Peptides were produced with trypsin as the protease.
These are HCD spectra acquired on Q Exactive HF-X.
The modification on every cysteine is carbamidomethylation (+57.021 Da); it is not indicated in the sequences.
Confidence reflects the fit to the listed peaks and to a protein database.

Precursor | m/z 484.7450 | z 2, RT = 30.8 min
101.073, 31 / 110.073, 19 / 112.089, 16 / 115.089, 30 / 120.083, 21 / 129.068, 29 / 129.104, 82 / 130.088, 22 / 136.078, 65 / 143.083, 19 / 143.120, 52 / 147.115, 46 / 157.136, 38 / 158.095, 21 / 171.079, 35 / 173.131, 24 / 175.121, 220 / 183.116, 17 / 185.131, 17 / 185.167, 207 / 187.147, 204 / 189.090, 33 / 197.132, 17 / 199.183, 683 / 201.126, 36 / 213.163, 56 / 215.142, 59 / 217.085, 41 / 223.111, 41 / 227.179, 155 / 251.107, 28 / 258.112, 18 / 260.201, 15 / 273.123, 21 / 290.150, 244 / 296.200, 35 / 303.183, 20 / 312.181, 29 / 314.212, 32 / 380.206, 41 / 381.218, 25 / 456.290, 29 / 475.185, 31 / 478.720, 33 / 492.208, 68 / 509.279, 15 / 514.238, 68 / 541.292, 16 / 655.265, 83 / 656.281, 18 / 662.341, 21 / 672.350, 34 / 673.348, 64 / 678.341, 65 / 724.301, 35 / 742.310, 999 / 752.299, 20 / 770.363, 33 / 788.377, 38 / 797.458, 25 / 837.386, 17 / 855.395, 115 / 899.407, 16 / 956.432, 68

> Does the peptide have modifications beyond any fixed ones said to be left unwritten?
No reportable modification.

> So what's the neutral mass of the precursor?
967.475 Da, calculated as (m/z − 1.00728) × 2.

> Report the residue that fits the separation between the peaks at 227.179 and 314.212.
Delta = 87.033; match: serine (S) (residue mass 87.032).

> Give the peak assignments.
y(1) +R: 175.121
y(2) +D: 290.150
y(4) +SD: 492.208
y(6) +SY: 742.310
y(7) +I: 855.395
b(2) +II: 227.179
b(3) +S: 314.212
y(1)-NH3: 158.095
y(2)-NH3: 273.123
y(4)-NH3: 475.185
y(6)-H2O: 724.301
y(7)-H2O: 837.386
b(3)-H2O: 296.200
a(2): 199.183
internal-IS-CO: 173.131
internal-IS-H2O: 183.116
internal-IS: 201.126
internal-SY-CO: 223.111
internal-SY: 251.107
R-NH3 immonium: 112.089
Y immonium: 136.078

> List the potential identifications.
IISYSDDR, very strong, 99%
Likely interfering peptide: IVTIAGEDNTQHR, charge 3, m/z 485.26; its peaks: b(2) 213.163, y(2) 312.181, y(4) 541.292, y(6) 770.363, y(7) 899.407, y(8) 956.432